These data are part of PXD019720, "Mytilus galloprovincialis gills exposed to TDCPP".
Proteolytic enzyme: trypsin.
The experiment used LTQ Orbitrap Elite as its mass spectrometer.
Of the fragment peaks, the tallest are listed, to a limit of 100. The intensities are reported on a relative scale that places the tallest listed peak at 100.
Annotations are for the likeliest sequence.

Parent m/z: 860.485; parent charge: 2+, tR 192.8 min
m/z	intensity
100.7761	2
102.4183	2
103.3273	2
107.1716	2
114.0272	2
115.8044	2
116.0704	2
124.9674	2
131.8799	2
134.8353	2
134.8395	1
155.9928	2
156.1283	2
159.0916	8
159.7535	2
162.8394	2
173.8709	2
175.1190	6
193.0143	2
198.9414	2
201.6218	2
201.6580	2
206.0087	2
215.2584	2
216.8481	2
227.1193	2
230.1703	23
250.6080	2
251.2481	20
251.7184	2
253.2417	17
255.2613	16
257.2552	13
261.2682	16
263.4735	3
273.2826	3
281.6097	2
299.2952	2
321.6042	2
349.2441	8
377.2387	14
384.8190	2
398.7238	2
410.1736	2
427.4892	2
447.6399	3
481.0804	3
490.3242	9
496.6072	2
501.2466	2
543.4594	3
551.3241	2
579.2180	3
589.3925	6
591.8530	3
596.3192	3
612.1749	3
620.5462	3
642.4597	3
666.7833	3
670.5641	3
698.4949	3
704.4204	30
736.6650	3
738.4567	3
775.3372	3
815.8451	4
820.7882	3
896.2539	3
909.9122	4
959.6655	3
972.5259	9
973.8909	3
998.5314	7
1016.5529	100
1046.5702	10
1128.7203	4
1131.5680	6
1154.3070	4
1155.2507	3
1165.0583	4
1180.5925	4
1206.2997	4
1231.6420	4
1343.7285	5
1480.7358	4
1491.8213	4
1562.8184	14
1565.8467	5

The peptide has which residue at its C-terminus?
R, arginine.

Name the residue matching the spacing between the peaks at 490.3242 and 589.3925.
Difference 99.0683, in line with valine (V) (residue mass 99.0684).

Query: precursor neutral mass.
First m/z − 1.00728, then × 2: 1718.955 Da.

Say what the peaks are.
1016.55: y9, 704.42: b4, 230.17: cleaved tag, 377.24: b1, 1046.57: b8, 490.32: b2, 349.24: a1, 159.09: imm(W), 998.53: y9-H2O, 175.12: y1, 589.39: b3, 1131.57: y10, 1343.73: y12

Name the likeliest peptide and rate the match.
(+229.16)-FLVDPSTGWITVR [99%]

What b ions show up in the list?
b1, b2, b3, b4 and b8.

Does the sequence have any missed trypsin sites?
No missed sites.

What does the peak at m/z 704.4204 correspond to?
The identity of the m/z 704.4204 peak is b4: the first 4 residues (FLVD), charge 1+.